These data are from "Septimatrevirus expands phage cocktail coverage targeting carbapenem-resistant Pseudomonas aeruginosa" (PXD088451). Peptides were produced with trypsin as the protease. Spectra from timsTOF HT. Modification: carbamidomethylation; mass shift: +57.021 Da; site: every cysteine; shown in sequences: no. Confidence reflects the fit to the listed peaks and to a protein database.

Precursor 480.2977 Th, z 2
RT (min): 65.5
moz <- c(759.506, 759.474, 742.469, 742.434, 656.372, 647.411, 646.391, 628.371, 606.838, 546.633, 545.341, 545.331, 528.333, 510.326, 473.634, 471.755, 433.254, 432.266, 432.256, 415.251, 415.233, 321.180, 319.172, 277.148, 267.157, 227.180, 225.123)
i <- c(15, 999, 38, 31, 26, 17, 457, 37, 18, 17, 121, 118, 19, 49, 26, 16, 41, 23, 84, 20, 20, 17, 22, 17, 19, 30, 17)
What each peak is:
319.172	y3 +GSR
432.256	y4 +L
545.341	y5 +L
646.391	y6 +T
759.474	y7 +L
415.251	b4
528.333	b5 +L
415.233	y4-NH3
628.371	y6-H2O
742.434	y7-NH3
510.326	b5-H2O
Peptide matches:
* TVLTLLGSR: 99%
Modifications: none | Precursor mass error: -0.3 ppm | Explained intensity: 80% | Bond coverage: 5 of 8 | Observed mass: 958.581 Da | Residues the ladder does not order: T1-V2, G7-R9